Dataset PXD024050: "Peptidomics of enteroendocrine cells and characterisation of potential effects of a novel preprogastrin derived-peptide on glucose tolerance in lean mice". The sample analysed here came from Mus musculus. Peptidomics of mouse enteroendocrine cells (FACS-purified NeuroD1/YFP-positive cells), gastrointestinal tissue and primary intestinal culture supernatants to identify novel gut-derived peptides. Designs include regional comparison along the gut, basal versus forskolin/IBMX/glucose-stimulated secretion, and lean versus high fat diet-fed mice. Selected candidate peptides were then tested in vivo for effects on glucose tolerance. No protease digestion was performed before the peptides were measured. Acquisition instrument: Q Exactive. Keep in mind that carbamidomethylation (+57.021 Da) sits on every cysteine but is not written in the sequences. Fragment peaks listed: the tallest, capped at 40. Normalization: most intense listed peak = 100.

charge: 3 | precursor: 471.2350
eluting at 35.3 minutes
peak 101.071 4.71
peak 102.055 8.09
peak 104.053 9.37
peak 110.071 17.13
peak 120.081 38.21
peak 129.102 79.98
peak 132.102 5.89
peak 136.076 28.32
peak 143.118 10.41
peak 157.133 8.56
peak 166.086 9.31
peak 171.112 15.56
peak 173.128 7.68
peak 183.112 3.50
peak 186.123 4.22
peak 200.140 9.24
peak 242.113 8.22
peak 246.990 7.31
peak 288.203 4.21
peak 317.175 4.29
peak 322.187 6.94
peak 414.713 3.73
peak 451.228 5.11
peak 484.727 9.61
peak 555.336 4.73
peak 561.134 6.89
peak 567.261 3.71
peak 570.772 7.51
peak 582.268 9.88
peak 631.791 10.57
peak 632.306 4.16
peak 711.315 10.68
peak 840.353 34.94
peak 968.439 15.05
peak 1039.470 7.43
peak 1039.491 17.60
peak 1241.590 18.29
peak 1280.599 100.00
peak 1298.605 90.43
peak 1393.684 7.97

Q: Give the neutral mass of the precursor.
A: 1410.683 Da, obtained as 3 × (m/z − 1.00728).

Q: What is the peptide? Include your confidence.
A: LGTTAKEEMERF
Confidence: 99%

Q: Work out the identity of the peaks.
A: imm E = 102.055; imm M = 104.053; imm F = 120.081; a2 = 143.118; y1 = 166.086; b2 = 171.112; int. AK = 200.140; y2 = 322.187; y3 = 451.228; y7^2 = 484.727; y9^2 = 570.772; y4 = 582.268; y5 = 711.315; y6 = 840.353; y7 = 968.439; y8 = 1039.491; y10 = 1241.590; y11-H2O = 1280.599; y11 = 1298.605

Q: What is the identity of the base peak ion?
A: The peak at m/z 1280.599 is assigned to y11-H2O, which represents the last 11 residues (GTTAKEEMERF), charge 1+ after loss of water.